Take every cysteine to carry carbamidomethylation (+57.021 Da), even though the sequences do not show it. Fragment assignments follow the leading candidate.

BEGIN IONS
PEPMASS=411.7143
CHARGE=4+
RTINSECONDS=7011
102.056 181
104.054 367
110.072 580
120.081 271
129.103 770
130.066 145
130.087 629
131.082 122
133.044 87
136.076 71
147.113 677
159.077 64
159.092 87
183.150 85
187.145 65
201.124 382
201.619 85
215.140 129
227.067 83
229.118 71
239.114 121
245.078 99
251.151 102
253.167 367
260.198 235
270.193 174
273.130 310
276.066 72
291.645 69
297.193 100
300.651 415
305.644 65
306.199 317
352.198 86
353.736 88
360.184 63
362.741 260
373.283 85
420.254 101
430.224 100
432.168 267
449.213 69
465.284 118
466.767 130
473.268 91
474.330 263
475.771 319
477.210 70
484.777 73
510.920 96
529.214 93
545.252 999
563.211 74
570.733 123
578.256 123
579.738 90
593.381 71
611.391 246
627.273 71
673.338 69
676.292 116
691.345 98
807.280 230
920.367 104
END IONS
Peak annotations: y1 +K = 147.113; y2 +L = 260.198; y3 +L = 373.283; y3^2+ = 187.145; y4 +T = 474.330; y5 +H = 611.391; y5^2+ = 306.199; y6^2+ +I = 362.741; y7^2+ +D = 420.254; y8^2+ +E = 484.777; y12^3+ = 510.920; b2 +IR = 270.193; b3 +C = 430.224; b4 +D = 545.252; b4^2+ = 273.130; b5 +M = 676.292; b7 +ED = 920.367; y1-18 = 129.103; y1-17 = 130.087; y5-18 = 593.381; y5-18^2+ = 297.193; y6-18^2+ = 353.736; y8-18^2+ = 475.771; b2-17 = 253.167; b10-18^2+ = 627.273; DI-28 internal = 201.124; TL internal = 215.140; ED-18 internal = 227.067; DI internal = 229.118; HT internal = 239.114; ED internal = 245.078; IH internal = 251.151; CD internal = 276.066; IHT internal = 352.198; RCD internal = 432.168; IHTL internal = 465.284; RCDM internal = 563.211; imm. E = 102.056; imm. M = 104.054; imm. H = 110.072; imm. C(cam) = 133.044
Leading candidate: IRCDMEDIHTLLK (confidence 99%)
Modified residues: only the fixed ones; Elemental formula: C69H118N20O22S2; Calculated monoisotopic mass: 1642.8171 Da; Protein: TBC1 domain family member 4 (TBC1D4, O60343); Position in protein: 904-916; Protein's organism: Homo sapiens; Stretches of unproven order: none

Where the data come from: The origin of the sample is Homo sapiens. Recorded for this sample: material: colorectal tissue, microdissected cells (FFPE); clinical group: adenoma. The peptides result from digestion with trypsin. The peptide ions were fragmented by HCD.